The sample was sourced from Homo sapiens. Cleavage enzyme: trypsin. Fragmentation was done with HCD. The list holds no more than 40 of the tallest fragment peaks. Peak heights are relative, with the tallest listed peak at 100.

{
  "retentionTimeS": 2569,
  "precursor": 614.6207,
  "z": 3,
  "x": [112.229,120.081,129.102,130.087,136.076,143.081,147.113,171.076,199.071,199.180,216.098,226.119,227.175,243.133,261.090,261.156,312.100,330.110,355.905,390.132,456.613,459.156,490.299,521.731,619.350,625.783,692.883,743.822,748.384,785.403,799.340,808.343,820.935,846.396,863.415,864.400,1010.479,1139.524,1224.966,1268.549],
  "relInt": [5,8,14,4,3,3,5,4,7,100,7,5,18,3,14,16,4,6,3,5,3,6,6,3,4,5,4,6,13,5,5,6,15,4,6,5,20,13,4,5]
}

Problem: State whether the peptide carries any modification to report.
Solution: The answer is no.

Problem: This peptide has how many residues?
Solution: A total of 15 residues.

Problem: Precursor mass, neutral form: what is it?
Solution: 1840.840 Da, i.e. (m/z − 1.00728) × 3.

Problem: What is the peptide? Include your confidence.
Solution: {"LIESMEEFDEETKNK": 0.99}

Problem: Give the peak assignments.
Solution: y1 147.113, y2 261.156, y4 490.299, y6 748.384, y7 863.415, y8 1010.479, y9 1139.524, y12++ 743.822, y13++ 808.343, b2 227.175, y1-H2O 129.102, y1-NH3 130.087, y10-H2O++ 625.783, y13-H2O++ 799.340, a2 199.180, int IE 243.133, int ME 261.090, int MEE 390.132, imm F 120.081

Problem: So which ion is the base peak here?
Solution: That's a2 at m/z 199.180, in other words the first 2 residues (LI), charge 1+, minus CO.

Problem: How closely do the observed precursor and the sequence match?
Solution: Theory gives m/z 614.6206; the error is then +0.1 ppm.

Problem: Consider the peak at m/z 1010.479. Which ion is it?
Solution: m/z 1010.479: y8, the last 8 residues (FDEETKNK), charge 1+.